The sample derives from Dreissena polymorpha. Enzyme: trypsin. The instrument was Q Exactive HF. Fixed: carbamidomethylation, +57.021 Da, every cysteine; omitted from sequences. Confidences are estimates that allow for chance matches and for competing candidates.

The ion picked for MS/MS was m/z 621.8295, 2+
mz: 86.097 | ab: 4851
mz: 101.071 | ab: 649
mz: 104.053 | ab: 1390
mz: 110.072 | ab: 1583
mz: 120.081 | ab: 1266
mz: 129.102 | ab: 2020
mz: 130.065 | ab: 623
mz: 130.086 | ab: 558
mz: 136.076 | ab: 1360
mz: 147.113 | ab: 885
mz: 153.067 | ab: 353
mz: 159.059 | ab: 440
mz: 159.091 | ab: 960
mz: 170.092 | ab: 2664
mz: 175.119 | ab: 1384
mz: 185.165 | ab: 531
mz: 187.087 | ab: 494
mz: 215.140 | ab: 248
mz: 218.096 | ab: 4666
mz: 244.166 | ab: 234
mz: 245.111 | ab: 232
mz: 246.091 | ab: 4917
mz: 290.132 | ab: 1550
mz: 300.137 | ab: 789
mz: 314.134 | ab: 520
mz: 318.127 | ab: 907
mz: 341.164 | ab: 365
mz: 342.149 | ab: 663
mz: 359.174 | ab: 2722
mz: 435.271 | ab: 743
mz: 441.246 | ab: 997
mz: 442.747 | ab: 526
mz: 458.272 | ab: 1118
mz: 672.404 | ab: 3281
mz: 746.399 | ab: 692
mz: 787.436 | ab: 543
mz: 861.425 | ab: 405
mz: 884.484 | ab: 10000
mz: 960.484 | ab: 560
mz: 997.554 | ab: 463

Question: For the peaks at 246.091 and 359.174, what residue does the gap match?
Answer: It works out to 113.083, which fits leucine or isoleucine (L/I) (residue mass 113.084).

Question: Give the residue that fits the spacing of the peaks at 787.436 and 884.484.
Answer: The two peaks differ by 97.048; this matches proline (P), residue mass 97.053.

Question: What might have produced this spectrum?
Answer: NMIPDTLPSVR (confidence 99%)

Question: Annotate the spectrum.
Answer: 175.119 [y1]; 458.272 [y4]; 672.404 [y6]; 787.436 [y7]; 884.484 [y8]; 442.747 [y8^2]; 246.091 [b2]; 359.174 [b3]; 441.246 [y4-17]; 341.164 [b3-18]; 342.149 [b3-17]; 218.096 [a2]; 215.140 [int. TL]; 314.134 [int. PDT]; 86.097 [Imm-L/I]; 104.053 [Imm-M]

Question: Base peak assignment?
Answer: The ion at m/z 884.484 is y8, corresponding to the last 8 residues (PDTLPSVR), charge 1+.

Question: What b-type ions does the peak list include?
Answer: b2 and b3.